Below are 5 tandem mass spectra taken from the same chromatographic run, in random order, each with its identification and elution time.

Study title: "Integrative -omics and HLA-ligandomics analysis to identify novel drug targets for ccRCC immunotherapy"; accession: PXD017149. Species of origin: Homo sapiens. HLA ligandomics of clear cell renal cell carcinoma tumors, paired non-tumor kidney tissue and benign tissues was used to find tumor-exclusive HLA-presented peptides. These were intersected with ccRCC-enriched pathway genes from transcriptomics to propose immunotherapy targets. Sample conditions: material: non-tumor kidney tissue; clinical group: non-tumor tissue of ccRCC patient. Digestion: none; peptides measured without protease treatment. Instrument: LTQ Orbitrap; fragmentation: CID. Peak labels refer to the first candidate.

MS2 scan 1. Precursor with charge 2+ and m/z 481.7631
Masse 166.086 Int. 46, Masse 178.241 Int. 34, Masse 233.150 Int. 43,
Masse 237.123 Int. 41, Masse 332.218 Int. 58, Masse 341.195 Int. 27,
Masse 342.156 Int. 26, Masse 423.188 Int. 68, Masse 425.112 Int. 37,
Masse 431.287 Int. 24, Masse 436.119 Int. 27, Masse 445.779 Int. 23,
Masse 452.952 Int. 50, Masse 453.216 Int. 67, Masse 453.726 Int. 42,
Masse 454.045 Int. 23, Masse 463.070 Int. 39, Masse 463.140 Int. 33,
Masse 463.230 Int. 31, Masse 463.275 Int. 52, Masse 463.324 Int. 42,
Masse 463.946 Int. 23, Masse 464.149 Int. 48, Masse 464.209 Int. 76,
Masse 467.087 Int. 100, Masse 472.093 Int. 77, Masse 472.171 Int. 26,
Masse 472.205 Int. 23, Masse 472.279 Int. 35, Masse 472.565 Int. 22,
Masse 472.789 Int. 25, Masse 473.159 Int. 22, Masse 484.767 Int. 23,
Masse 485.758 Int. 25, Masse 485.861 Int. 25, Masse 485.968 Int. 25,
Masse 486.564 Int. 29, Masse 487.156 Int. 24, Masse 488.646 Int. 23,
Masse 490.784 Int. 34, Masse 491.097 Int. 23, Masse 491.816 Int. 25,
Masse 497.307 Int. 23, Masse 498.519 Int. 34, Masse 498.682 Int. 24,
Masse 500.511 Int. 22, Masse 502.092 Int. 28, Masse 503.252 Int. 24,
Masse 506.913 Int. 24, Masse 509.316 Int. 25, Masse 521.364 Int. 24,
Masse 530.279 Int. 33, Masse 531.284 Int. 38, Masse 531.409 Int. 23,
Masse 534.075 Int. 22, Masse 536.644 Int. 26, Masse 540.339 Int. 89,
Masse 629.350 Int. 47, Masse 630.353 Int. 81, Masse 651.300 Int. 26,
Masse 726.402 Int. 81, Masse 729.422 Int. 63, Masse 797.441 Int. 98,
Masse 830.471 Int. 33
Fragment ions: 166.086 [y1], 237.123 [y2], 423.188 [y4], 540.339 [b5], 651.300 [y6], 726.402 [b7], 797.441 [b8]
Top hit: VVIDLGEAF (confidence 0.98)
tR = 85.8 min

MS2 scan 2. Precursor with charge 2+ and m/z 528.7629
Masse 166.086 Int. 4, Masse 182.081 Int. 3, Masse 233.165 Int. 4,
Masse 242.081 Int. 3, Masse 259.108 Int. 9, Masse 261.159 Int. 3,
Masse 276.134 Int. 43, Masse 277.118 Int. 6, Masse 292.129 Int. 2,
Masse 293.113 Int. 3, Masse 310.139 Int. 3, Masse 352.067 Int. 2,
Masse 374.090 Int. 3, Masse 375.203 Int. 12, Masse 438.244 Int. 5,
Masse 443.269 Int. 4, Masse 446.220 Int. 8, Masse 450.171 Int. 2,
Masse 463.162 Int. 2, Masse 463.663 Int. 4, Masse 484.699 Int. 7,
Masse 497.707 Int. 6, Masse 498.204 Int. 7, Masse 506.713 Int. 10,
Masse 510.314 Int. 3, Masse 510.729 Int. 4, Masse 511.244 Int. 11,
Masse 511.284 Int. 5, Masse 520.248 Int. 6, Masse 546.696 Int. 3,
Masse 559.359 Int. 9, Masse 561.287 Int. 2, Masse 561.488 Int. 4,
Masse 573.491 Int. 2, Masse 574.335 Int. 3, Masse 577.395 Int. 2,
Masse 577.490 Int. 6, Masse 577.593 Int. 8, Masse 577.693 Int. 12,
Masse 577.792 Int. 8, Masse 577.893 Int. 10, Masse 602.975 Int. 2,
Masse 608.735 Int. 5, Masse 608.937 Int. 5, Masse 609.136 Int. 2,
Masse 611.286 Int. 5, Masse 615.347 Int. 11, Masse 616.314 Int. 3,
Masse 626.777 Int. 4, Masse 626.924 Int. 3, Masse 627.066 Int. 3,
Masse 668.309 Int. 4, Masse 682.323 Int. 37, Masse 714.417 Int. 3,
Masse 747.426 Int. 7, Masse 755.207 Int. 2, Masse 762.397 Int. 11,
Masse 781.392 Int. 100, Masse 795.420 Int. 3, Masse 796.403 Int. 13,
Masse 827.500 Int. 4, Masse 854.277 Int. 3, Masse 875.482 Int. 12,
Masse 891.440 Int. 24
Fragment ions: 166.086 [y1], 259.108 [b2-NH3], 276.134 [b2], 277.118 [y2-H2O], 375.203 [b3], 446.220 [b8²⁺], 520.248 [p-NH3²⁺], 574.335 [b5], 611.286 [y5], 682.323 [y6], 762.397 [b7], 781.392 [y7], 891.440 [b8]
Top hit: FQVAKGMEF (confidence 0.99)
tR = 61.0 min

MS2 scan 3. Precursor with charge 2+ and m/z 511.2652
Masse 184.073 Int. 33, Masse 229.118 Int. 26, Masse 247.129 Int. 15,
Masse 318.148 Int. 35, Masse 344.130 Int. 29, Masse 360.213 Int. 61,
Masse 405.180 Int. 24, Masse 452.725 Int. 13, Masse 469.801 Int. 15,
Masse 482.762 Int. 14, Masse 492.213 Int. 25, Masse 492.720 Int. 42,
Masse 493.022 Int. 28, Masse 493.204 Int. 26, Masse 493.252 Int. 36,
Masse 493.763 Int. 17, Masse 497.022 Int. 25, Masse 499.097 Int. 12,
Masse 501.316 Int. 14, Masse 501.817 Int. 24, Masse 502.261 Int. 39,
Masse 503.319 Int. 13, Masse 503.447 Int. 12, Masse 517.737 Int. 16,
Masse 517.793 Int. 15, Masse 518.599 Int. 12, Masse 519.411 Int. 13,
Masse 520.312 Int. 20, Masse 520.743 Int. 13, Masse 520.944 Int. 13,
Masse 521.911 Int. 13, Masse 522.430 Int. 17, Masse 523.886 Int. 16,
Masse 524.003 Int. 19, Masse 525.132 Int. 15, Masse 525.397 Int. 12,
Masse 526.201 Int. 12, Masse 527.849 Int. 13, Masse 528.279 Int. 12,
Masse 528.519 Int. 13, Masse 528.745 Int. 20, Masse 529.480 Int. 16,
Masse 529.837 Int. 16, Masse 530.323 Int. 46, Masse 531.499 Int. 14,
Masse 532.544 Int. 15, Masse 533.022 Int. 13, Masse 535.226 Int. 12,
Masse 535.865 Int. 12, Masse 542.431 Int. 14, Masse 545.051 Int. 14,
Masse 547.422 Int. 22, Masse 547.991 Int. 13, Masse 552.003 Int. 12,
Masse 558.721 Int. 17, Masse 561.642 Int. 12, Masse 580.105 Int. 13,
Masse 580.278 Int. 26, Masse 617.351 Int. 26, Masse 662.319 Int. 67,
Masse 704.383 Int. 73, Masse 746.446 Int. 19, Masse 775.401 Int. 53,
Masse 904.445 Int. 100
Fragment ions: 229.118 [y2-H2O], 247.129 [y2], 318.148 [b3], 360.213 [y3], 405.180 [b4], 492.213 [b5], 502.261 [p-H2O²⁺], 530.323 [y5], 617.351 [y6], 662.319 [b7], 704.383 [y7], 775.401 [b8], 904.445 [b9]
Top hit: SMVSSGLLEV (confidence 0.99)
tR = 77.0 min

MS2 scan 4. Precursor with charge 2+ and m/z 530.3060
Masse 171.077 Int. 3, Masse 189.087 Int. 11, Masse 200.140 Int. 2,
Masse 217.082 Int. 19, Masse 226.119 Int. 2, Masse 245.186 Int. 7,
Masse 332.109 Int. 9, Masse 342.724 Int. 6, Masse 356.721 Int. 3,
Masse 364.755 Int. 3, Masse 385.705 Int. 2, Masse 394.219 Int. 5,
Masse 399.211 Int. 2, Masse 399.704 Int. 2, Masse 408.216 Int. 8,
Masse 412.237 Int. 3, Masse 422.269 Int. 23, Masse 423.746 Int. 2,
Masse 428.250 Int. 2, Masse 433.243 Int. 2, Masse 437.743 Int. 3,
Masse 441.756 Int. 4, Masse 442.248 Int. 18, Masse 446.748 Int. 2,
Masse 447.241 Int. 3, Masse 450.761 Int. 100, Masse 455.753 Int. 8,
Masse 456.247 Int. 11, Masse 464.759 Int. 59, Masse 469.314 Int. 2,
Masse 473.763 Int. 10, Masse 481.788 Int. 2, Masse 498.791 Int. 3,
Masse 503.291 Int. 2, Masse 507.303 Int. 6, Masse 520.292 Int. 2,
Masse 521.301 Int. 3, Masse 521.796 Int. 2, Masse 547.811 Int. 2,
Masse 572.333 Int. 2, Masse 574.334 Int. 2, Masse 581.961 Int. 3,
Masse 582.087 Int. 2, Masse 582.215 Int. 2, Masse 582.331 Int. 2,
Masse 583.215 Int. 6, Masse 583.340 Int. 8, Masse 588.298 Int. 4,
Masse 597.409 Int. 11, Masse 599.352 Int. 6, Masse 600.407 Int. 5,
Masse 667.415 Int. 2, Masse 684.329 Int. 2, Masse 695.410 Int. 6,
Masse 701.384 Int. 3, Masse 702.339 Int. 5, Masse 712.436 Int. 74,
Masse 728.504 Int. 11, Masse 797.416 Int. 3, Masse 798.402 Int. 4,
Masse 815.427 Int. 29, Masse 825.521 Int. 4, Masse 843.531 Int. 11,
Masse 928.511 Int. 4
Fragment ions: 189.087 [a2], 217.082 [b2], 245.186 [y2], 332.109 [b3], 364.755 [y6²⁺], 399.211 [b7-H2O²⁺], 399.704 [b7-NH3²⁺], 408.216 [b7²⁺], 422.269 [y7²⁺], 455.753 [b8-H2O²⁺], 456.247 [b8-NH3²⁺], 464.759 [b8²⁺], 469.314 [KNII internal], 521.301 [p-H2O²⁺], 521.796 [p-NH3²⁺], 588.298 [b5], 600.407 [y5], 684.329 [b6-H2O], 702.339 [b6], 728.504 [y6], 797.416 [b7-H2O], 798.402 [b7-NH3], 815.427 [b7], 825.521 [y7-H2O], 843.531 [y7], 928.511 [b8]
Top hit: SEDKKNIIL (confidence 0.99)
tR = 37.3 min

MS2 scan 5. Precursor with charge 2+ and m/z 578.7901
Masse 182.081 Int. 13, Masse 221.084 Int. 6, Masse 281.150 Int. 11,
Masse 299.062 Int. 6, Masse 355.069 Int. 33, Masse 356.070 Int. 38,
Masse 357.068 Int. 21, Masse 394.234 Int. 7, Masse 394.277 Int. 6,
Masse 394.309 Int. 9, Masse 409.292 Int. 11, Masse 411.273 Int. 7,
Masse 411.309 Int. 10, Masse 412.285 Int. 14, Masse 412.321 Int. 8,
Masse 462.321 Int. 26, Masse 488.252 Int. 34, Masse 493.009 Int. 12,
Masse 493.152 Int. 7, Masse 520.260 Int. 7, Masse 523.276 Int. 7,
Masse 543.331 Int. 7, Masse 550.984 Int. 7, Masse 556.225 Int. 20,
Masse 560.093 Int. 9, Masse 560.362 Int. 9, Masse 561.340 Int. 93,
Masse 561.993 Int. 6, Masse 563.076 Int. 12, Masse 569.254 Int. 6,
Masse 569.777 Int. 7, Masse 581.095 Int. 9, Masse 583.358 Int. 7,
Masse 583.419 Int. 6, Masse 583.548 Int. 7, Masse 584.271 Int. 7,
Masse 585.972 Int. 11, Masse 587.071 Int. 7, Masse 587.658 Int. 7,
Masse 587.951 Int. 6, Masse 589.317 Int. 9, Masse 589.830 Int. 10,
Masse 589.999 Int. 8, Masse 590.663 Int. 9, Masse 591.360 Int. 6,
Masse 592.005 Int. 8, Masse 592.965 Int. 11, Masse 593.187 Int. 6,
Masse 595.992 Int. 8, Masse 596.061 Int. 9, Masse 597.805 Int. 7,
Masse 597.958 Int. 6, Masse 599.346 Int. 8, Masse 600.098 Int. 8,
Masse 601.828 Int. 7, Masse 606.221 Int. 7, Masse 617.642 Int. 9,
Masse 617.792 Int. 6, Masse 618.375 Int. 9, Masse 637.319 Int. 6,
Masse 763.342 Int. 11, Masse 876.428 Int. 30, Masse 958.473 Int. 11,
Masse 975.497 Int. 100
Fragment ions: 182.081 [y1], 281.150 [y2], 394.234 [y3], 520.260 [b4], 523.276 [y4], 637.319 [y5], 763.342 [b6], 876.428 [b7], 958.473 [b8-NH3], 975.497 [b8]
Top hit: FQIMNEIVY (confidence 0.99)
tR = 85.6 min